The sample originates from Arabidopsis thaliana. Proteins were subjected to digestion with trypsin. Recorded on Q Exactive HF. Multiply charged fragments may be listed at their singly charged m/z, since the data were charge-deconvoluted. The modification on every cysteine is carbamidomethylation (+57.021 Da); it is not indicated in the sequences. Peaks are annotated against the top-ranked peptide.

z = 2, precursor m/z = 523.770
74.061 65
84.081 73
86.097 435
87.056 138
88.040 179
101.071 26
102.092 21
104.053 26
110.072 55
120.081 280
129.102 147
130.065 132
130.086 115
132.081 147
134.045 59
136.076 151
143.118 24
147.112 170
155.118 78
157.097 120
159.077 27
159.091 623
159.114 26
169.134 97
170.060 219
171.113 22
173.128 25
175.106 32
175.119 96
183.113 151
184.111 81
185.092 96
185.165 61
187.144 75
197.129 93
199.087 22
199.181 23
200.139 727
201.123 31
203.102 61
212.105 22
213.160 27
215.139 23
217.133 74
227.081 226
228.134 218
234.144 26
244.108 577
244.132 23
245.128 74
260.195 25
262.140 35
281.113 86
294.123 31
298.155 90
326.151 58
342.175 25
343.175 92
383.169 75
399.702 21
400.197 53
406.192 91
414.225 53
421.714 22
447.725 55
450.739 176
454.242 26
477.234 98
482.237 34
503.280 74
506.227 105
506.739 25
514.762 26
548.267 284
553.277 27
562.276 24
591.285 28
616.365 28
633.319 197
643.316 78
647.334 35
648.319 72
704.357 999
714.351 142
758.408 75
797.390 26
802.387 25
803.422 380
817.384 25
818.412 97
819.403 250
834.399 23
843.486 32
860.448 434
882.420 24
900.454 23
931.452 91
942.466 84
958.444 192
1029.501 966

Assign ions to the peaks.
m/z 147.112: y1
m/z 262.140: y2
m/z 406.192: y4
m/z 477.234: y5
m/z 548.267: y6
m/z 647.334: y7
m/z 704.357: y8
m/z 803.422: y9
m/z 860.448: y10
m/z 244.108: b2
m/z 343.175: b3
m/z 400.197: b4
m/z 129.102: y1-H2O
m/z 130.086: y1-NH3
m/z 244.132: y2-H2O
m/z 514.762: prec-H2O^2
m/z 228.134: int. GVA
m/z 84.081: imm(K-NH3)
m/z 88.040: imm(D)
m/z 159.091: imm(W)

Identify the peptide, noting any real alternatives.
1. WGVGVAAGSDK, probability 90%

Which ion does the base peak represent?
That peak, m/z 704.357, is y8: the last 8 residues (GVAAGSDK), charge 1+.

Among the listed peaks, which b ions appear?
b2, b3 and b4.

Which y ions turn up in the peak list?
y1, y2, y4, y5, y6, y7, y8, y9 and y10.